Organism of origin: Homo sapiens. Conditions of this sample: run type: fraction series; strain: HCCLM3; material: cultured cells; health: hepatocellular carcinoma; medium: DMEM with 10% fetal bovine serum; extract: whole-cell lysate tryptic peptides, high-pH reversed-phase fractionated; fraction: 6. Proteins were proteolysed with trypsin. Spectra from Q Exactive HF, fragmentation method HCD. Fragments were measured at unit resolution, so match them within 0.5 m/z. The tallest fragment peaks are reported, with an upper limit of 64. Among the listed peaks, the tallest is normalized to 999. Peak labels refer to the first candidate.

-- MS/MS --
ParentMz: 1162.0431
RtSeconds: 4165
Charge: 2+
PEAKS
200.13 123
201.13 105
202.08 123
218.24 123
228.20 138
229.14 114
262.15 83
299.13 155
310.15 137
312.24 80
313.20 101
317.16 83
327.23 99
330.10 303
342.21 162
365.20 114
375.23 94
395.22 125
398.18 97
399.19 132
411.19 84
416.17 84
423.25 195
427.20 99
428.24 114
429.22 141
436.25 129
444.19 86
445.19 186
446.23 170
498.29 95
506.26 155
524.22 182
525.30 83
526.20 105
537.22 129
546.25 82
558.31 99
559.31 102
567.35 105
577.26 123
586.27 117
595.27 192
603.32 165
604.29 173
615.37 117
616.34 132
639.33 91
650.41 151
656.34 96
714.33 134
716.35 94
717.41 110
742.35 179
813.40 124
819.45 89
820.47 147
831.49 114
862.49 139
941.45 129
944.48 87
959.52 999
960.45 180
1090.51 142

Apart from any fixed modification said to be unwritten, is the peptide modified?
Yes. Modification entry: carbamidomethylation on C9 and carbamidomethylation on C10.

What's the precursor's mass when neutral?
2322.072 Da [(m/z − 1.00728) × 2].

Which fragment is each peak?
* 200.13 = y(2)-H2O
* 202.08 = b(2)
* 218.24 = y(2)
* 313.20 = b(3)-NH3
* 330.10 = b(3)
* 365.20 = y(3)
* 411.19 = b(4)-H2O
* 429.22 = b(4)
* 436.25 = y(4)
* 526.20 = b(5)-NH3
* 537.22 = y(5)
* 639.33 = b(6)-NH3
* 650.41 = y(6)
* 656.34 = b(6)
* 862.49 = y(8)
* 959.52 = y(9)
* 960.45 = y(9)+i
* 1090.51 = y(10)

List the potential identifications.
SNQVNLASC[Carbamidomethyl]C[Carbamidomethyl]VMPPDLTAFAK (secure)